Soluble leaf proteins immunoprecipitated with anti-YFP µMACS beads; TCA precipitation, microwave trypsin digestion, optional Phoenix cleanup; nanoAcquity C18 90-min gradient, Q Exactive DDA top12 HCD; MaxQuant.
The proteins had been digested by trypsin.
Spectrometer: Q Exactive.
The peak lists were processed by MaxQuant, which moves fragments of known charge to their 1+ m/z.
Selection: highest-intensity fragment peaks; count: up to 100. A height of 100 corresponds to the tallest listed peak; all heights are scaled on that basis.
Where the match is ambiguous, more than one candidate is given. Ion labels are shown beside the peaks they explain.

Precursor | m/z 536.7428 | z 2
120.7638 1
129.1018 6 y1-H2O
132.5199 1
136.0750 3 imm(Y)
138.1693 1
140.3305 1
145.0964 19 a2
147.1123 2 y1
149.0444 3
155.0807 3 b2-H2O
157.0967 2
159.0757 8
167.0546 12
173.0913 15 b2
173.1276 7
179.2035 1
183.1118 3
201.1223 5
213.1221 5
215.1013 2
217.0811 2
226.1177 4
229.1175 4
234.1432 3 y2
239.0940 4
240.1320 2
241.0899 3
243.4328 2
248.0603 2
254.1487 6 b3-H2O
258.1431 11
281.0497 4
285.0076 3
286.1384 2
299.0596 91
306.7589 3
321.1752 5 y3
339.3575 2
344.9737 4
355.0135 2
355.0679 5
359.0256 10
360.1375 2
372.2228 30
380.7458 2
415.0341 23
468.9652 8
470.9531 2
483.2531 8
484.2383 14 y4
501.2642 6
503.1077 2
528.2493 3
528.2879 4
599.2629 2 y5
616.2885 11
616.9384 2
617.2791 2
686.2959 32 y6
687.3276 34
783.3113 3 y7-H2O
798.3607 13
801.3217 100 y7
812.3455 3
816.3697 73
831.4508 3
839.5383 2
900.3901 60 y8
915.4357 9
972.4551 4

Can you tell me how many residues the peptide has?
10 amino acid residues.

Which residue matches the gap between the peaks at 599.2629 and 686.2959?
The distance between the peaks is 87.0330, which fits the residue mass of serine (S), 87.0320.

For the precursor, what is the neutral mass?
Neutral mass: 1071.471 Da; formula: (m/z − 1.00728) × 2.

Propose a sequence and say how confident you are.
  ATVDSDYSSK 99%

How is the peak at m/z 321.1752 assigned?
The ion observed at m/z 321.1752 is y3. It represents the last 3 residues (SSK), charge 1+.

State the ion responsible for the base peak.
The peak at m/z 801.3217 is the ion y7, which here means the last 7 residues (DSDYSSK), charge 1+.